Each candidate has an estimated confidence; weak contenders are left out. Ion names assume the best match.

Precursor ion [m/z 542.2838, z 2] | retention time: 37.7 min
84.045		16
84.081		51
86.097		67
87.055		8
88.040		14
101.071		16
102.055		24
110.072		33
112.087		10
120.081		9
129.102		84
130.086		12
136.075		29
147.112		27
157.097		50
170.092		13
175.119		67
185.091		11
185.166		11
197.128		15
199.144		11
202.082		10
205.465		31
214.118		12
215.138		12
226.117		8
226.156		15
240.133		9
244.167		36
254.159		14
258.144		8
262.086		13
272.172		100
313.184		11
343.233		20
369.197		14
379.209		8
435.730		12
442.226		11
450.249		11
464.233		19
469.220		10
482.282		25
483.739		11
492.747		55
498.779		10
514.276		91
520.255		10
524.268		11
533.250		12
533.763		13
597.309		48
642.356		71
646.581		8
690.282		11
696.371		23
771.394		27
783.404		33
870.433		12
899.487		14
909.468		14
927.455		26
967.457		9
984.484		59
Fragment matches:
y_1: 175.12
y_2: 369.20
y_3: 482.28
y_4: 597.31
y_5: 696.37
y_6: 783.40
y_7: 870.43
y_7(2+): 435.73
y_8: 927.46
y_8(2+): 464.23
y_9: 984.48
y_9(2+): 492.75
b_2: 157.10
b_3: 214.12
y_8-H2O: 909.47
y_9-NH3: 967.46
y_9-H2O(2+): 483.74
a_2: 129.10
p-NH3(2+): 533.76
int. GGS: 202.08
imm(L/I): 86.10
imm(D): 88.04
imm(H): 110.07
imm(R-NH3): 112.09
Likeliest peptide: VGGSSVDLH(+57.02)R, 90%
Modified residues: carbamidomethylation on H9
Molecular formula: C44H74N16O16
Mass error: +5.7 ppm
Share of listed intensity explained: 46%
Bonds covered: 9 of 9
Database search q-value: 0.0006
Protein: Catenin delta-1 (CTNND1, O60716)
Protein positions: 265-274
Protein's organism: Homo sapiens
Precursor neutral mass: 1082.553 Da
Order taken from the database: none

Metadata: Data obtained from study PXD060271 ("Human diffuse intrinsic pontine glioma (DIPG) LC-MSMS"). Sample from Homo sapiens. The sample: material: cells; extract: anti-Flag immunoprecipitation. Proteolysis: trypsin. Peptides were fragmented with HCD and the spectra were recorded on Q Exactive HF.